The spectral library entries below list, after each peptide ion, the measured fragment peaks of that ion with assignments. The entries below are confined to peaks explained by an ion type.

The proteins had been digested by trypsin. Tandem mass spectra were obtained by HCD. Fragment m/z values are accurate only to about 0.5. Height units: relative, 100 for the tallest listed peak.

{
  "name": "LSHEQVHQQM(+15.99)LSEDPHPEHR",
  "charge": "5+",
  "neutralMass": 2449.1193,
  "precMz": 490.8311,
  "peak_list": [[173.33, 6, "a2"], [175.18, 14, "y1"], [201.19, 7, "b2"], [312.35, 17, "y2"], [338.41, 16, "b3 or y5^2+"], [386.85, 59, "y6^2+"], [480.41, 14, "b8^2+"], [538.43, 100, "y4"], [539.37, 31, "y4 iso1"], [544.58, 16, "b9^2+"], [552.35, 9, "y9^2+"], [608.82, 8, "y10^2+ or b10-H2O^2+"], [618.08, 10, "b10^2+"], [675.47, 6, "y5"], [694.57, 6, "b6"], [831.47, 12, "b7"]]
}
Reliability: very strong, 99%

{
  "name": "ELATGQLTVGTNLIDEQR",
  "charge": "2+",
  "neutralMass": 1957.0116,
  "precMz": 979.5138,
  "peak_list": [[432.48, 18, "y3"], [454.23, 12, "b5-H2O"], [547.29, 22, "y4"], [713.47, 23, "b7"], [887.68, 33, "y7"], [988.61, 18, "y8"], [1045.70, 100, "y9"], [1046.55, 18, "y9 iso1"], [1144.82, 58, "y10"], [1245.85, 72, "y11"], [1358.95, 32, "y12"]]
}
Reliability: very strong, 99%

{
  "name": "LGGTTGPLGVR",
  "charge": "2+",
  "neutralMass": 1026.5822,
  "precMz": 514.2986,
  "peak_list": [[143.13, 19, "a2"], [171.20, 100, "b2"], [175.18, 27, "y1"], [459.35, 16, "a6"], [566.32, 12, "b7-H2O"], [598.45, 23, "y6"], [699.45, 23, "y7"], [914.68, 18, "y10"]]
}
Reliability: very strong, 99%

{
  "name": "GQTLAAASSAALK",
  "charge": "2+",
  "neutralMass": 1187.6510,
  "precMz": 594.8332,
  "peak_list": [[129.13, 22, "y1-H2O"], [147.20, 19, "y1"], [169.13, 23, "b2-NH3"], [186.20, 39, "b2"], [269.25, 40, "b3-H2O"], [287.13, 29, "b3"], [382.26, 22, "b4-H2O"], [489.39, 17, "y5"], [576.51, 28, "y6"], [647.50, 29, "y7"], [718.55, 72, "y8"], [719.59, 19, "y8 iso1"], [789.59, 100, "y9"], [790.56, 14, "y9 iso1"], [902.68, 29, "y10"], [1003.75, 51, "y11"]]
}
Reliability: very strong, 99%